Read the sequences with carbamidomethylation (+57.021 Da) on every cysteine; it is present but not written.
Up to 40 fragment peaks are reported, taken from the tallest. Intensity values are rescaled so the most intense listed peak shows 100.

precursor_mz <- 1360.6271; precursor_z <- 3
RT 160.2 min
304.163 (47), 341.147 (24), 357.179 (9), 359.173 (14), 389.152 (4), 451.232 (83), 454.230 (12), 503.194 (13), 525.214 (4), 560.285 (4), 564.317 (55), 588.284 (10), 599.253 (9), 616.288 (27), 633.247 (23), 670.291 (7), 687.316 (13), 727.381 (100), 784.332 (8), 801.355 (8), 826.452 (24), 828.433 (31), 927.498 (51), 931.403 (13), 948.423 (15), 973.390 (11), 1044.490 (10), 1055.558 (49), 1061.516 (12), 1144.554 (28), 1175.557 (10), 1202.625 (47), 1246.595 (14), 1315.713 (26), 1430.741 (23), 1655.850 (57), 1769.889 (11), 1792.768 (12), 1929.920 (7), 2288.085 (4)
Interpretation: MQENIANFLNACQEEPFNCNPQDLFQTVYLFER
How sure: 99%
Mods: only the fixed ones | Chemical formula: C179H263N47O57S3 | Calculated mass: 4078.8288 Da | Error: +7.5 ppm | Intensity explained: 94% | Bonds covered: 22 of 32 | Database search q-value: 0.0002 | Observed mass: 4078.859 Da | Residues whose order the peaks leave open: M1-E3, I5-A6, C12-E15, P16-N18, P21-Q22, E32-R33
Marked peaks:
304.163 (47) (y2), 341.147 (24) (int PQD), 357.179 (9) (int ENI), 359.173 (14) (int PFN), 389.152 (4) (b3), 451.232 (83) (y3), 454.230 (12) (int PQDL), 503.194 (13) (b4), 525.214 (4) (?), 560.285 (4) (?), 564.317 (55) (y4), 588.284 (10) (?), 599.253 (9) (b5-NH3), 616.288 (27) (?), 633.247 (23) (int PFNCN), 670.291 (7) (b6-NH3), 687.316 (13) (b6), 727.381 (100) (y5), 784.332 (8) (b7-NH3), 801.355 (8) (b7), 826.452 (24) (y6), 828.433 (31) (y13 2+), 927.498 (51) (y7), 931.403 (13) (b8-NH3), 948.423 (15) (b8), 973.390 (11) (?), 1044.490 (10) (b9-NH3), 1055.558 (49) (y8), 1061.516 (12) (b9), 1144.554 (28) (y18 2+), 1175.557 (10) (b10), 1202.625 (47) (y9), 1246.595 (14) (b11), 1315.713 (26) (y10), 1430.741 (23) (y11), 1655.850 (57) (y13), 1769.889 (11) (y14), 1792.768 (12) (b15), 1929.920 (7) (y15), 2288.085 (4) (y18)

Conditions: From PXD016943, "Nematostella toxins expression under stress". The sample comes from Nematostella vectensis. Digestion enzyme: trypsin. Which instrument and fragmentation? Q Exactive and HCD.